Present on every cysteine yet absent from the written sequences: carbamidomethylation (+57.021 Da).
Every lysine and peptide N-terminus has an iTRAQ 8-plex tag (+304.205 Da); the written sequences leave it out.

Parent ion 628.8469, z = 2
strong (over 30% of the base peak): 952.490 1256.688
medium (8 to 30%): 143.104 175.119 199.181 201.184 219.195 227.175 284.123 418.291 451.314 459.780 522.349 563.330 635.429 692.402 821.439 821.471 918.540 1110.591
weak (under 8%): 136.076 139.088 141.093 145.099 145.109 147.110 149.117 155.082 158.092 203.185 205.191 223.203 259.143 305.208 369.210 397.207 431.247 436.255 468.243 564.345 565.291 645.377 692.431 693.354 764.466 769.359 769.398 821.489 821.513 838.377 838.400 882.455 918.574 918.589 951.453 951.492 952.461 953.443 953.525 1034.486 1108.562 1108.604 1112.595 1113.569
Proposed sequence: MEGFIVTR
Confidence: 0.90
Modified residues: only the fixed ones; Calculated mass: 1255.6901 Da; Error: -8.7 ppm; Bond coverage: 5 of 7; Protein's organism: Felis catus
Peak annotations: 175.119: y(1) +R | 692.402: y(6) | 821.439: y(7) +E | 436.255: b(1) +M | 565.291: b(2) +E | 769.398: b(4) +GF | 882.455: b(5) +I | 158.092: y(1)-NH3 | 259.143: y(2)-NH3 | 1256.688: p | 305.208: whole tag

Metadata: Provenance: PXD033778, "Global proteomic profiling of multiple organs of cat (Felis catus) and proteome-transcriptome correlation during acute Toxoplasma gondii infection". Sample from Felis catus. Recorded for this sample: time: 7 days post-infection. Proteolysis was carried out with trypsin. MS used: TripleTOF 5600.